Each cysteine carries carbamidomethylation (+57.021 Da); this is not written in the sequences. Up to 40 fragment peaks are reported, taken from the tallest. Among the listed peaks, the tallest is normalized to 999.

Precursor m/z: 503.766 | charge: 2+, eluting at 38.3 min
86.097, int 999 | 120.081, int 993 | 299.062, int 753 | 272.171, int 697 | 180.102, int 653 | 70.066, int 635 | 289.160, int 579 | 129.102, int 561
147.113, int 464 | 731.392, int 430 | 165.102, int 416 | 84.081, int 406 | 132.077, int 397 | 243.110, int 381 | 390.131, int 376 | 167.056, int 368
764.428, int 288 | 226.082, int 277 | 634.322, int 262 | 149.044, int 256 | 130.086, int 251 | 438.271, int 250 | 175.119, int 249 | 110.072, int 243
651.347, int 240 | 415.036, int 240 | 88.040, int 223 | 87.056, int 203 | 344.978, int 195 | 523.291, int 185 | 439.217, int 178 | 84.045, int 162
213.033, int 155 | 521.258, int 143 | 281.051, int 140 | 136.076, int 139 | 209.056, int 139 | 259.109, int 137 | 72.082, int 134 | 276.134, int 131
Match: NQIQSFAAK (probable)
Modified residues: none; Molecular formula: C44H71N13O14; Monoisotopic mass: 1005.5243 Da; Share of listed intensity explained: 41%; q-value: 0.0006; Stretches of unproven order: N1-Q2, S5-A8
Fragment annotation: y1 = 147.113, y5 = 523.291, y6 = 651.347, y7 = 764.428, b2 = 243.110, y1-H2O = 129.102, y1-NH3 = 130.086, y6-NH3 = 634.322, b2-NH3 = 226.082, a1 = 87.056, Q-NH3 immonium = 84.045, K-NH3 immonium = 84.081, L/I immonium = 86.097, F immonium = 120.081

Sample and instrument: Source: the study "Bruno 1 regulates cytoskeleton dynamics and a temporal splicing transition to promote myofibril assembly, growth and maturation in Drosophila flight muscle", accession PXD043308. Sampled organism(s): Drosophila melanogaster. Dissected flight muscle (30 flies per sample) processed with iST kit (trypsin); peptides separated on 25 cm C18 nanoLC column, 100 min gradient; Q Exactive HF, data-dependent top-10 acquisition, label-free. Recorded for this sample: material: flight muscle. The proteins underwent trypsin digestion. Fragmentation was carried out by HCD, with Q Exactive HF as the instrument.